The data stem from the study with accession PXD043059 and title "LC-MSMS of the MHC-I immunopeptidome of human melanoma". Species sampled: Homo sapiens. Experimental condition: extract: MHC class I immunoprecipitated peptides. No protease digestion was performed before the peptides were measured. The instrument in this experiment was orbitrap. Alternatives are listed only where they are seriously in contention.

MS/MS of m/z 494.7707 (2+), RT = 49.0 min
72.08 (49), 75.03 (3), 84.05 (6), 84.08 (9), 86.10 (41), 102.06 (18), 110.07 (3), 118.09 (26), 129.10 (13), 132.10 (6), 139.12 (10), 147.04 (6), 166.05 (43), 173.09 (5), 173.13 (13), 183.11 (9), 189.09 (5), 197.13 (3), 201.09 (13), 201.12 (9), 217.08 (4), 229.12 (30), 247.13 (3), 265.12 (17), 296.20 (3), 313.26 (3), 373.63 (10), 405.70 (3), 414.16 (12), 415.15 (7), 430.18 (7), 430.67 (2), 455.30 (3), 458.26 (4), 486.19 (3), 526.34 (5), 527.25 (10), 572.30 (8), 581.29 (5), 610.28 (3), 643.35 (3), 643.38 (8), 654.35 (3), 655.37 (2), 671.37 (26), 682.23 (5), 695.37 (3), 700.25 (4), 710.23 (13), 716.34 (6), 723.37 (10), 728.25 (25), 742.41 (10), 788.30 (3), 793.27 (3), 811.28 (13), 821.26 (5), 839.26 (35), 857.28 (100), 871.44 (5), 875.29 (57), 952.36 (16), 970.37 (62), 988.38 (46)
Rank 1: SEKLNVAEV, near certain
Formula: C42H73N11O16
Monoisotopic mass: 987.5237 Da
Matched intensity: 29%
Backbone bonds with an ion: 6 of 8
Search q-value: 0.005
Source protein: Alpha-parvin (PARVA, Q9NVD7)
Residues: 138-146
Stretches of unproven order: S1-E2, K3-L4
Labelled peaks:
118.09  y1 +V
247.13  y2 +E
217.08  b2 +SE
458.26  b4 +KL
572.30  b5 +N
671.37  b6 +V
742.41  b7 +A
871.44  b8 +E
229.12  y2-H2O
654.35  b6-NH3
189.09  a2
643.38  a6
455.30  internal KLNV
72.08  Imm-V
84.05  Imm-E-H2O
84.08  Imm-K-NH3
86.10  Imm-L/I
102.06  Imm-E